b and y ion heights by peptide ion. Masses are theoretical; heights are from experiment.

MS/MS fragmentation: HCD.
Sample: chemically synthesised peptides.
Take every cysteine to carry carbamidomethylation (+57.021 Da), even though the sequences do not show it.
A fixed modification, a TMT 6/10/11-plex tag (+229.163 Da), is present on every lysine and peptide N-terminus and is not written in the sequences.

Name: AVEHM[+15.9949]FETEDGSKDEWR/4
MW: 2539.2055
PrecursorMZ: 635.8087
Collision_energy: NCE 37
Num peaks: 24
175.1190 16 y1
301.2073 9 b1
333.6923 92 b4^2
361.1983 32 y2
400.2757 16 b2
407.2100 27 b5^2
480.7442 4 b6^2
490.2408 19 y3
525.2825 2 y6^2
529.3184 100 b3
545.2654 5 b7^2
553.7932 54 y7^2
605.2678 2 y4
611.3067 14 y8^2
666.3773 23 b4
675.8280 11 y9^2
717.8241 3 b10^2
726.3519 33 y10^2
727.3455 11 b15^3
790.8731 23 y11^2
864.4073 33 y12^2
937.9250 2 y13^2
1106.5792 2 y7
1451.6964 1 y10

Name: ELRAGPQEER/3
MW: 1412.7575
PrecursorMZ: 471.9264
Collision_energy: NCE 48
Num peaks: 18
175.1190 100 y1
304.1616 54 y2
314.7026 15 b3^2
329.6614 7 y5^2
350.2212 2 b4^2
359.2128 69 b1
378.7319 34 b5^2
427.2583 7 b6^2
433.2041 11 y3
471.7412 1 y8^2
472.2969 25 b2
491.2876 10 b7^2
528.2833 10 y9^2
555.8089 2 b8^2
561.2627 14 y4
658.3155 14 y5
715.3369 17 y6
786.3741 15 y7

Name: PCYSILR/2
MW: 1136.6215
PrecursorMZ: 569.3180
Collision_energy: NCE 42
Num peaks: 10
175.1190 100 y1
288.2030 8 y2
401.2871 5 y3
487.2536 25 b2
488.3191 6 y4
650.3170 26 b3
651.3824 6 y5
737.3490 57 b4
811.4131 7 y6
850.4330 15 b5

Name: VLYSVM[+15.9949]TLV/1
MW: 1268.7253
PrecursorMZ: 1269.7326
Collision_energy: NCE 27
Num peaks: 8
329.2386 31 b1
442.3227 57 b2
605.3860 81 b3
692.4180 70 b4
791.4865 100 b5
938.5219 56 b6
1039.5696 67 b7
1152.6536 84 b8

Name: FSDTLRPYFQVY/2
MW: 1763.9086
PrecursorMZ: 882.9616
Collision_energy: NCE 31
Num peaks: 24
182.0812 7 y1
281.1496 4 y2
377.2386 19 b1
409.2082 2 y3
464.2707 6 b2
475.2689 12 b6^2
556.2766 2 y4
579.2976 66 b3
605.3269 5 b8^2
678.8611 13 b9^2
680.3453 15 b4
742.8904 100 b10^2
792.4246 63 b11^2
793.4293 14 b5
816.3926 10 y6
949.5305 14 b6
972.4938 5 y7
1085.5779 6 y8
1186.6255 48 y9
1209.6465 2 b8
1301.6525 7 y10
1356.7150 4 b9
1388.6844 24 y11
1484.7736 5 b10